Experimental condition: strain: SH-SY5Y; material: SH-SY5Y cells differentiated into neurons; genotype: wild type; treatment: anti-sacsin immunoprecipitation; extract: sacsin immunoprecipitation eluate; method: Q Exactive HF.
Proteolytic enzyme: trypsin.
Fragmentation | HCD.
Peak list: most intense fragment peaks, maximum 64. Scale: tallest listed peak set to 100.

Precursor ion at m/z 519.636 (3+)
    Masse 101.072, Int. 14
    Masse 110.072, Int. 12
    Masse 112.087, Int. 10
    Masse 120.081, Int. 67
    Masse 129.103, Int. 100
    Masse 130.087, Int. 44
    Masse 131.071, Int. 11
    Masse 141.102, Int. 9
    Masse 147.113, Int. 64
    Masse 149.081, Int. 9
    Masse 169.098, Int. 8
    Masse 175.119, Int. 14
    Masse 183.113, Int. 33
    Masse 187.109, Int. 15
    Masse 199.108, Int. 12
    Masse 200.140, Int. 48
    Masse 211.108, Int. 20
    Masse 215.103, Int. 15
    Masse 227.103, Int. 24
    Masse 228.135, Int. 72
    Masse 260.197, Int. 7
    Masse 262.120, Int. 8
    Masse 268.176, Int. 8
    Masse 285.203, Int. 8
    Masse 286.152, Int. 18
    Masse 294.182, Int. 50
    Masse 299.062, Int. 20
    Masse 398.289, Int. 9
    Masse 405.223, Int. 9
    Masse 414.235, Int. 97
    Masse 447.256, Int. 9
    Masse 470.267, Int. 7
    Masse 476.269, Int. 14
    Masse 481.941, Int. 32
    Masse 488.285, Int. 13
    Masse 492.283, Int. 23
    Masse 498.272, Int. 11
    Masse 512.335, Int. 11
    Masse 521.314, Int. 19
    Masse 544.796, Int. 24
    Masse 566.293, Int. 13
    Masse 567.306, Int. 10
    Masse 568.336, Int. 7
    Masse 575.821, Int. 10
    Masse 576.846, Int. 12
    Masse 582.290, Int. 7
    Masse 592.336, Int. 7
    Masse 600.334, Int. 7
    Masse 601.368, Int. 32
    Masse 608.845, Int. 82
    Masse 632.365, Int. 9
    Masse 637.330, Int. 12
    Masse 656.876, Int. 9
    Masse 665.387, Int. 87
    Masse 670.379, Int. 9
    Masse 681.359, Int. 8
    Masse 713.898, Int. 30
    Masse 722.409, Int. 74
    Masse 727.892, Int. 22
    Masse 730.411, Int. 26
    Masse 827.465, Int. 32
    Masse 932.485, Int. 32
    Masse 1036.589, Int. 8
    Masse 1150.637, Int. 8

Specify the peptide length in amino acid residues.
Peptide length = 14 residues.

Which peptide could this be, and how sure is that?
INLKRPPTAGSQFK
Match confidence: 99%

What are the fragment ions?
{"y1-H2O": 129.103, "y12 2+": 665.387, "y11 2+": 608.845, "y13 2+": 722.409, "b2": 228.135, "F immonium": 120.081, "y1": 147.113, "y2": 294.182, "a2": 200.140, "y1-NH3": 130.087, "y13 3+": 481.941, "y9": 932.485, "y13-NH3 2+": 713.898, "y10 2+": 544.796, "b2-NH3": 211.108, "Q immonium": 101.072, "y5": 566.293, "internal PT": 199.108, "y6": 637.330, "internal NLKR": 512.335, "R-NH3 immonium": 112.087, "internal LKR": 398.289, "b12 2+": 632.365, "y12-NH3 2+": 656.876, "internal KR": 285.203, "y11-NH3 2+": 600.334, "b11 2+": 568.336}